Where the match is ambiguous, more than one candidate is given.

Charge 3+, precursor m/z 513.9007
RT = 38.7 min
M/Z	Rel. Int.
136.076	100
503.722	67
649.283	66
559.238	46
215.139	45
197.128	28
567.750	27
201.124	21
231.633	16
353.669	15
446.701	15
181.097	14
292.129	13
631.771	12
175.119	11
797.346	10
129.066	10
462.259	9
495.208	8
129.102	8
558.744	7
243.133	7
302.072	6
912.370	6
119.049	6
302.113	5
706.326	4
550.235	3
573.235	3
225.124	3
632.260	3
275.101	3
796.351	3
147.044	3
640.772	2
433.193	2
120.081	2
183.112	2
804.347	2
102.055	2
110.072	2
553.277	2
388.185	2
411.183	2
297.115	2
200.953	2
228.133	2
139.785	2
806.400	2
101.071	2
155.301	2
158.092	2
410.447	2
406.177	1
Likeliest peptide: EIYQNADEDMRR (confidence 99%)
Chemical formula: C62H98N20O24S; Monoisotopic mass: 1538.6784 Da; Mass error: +1.2 ppm; Matched intensity: 74%; Bond coverage: 8 of 11; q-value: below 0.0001
Matched peaks:
| m/z | ion |
|---|---|
| 175.119 | y1 |
| 462.259 | y3 |
| 231.633 | y3^2 |
| 706.326 | y5 |
| 353.669 | y5^2 |
| 411.183 | y6^2 |
| 446.701 | y7^2 |
| 503.722 | y8^2 |
| 567.750 | y9^2 |
| 649.283 | y10^2 |
| 433.193 | y10^3 |
| 243.133 | b2 |
| 158.092 | y1-NH3 |
| 495.208 | y8-NH3^2 |
| 558.744 | y9-H2O^2 |
| 559.238 | y9-NH3^2 |
| 640.772 | y10-NH3^2 |
| 225.124 | b2-H2O |
| 388.185 | b3-H2O |
| 102.055 | a1 |
| 215.139 | a2 |
| 292.129 | int. YQ |
| 101.071 | Imm-Q |
| 136.076 | Imm-Y |

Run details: The sample originates from Arabidopsis thaliana. Sample conditions: strain: Columbia-0; genotype: wild type. Digestion was done with trypsin. MS2 spectra: HCD, acquired on Q Exactive HF.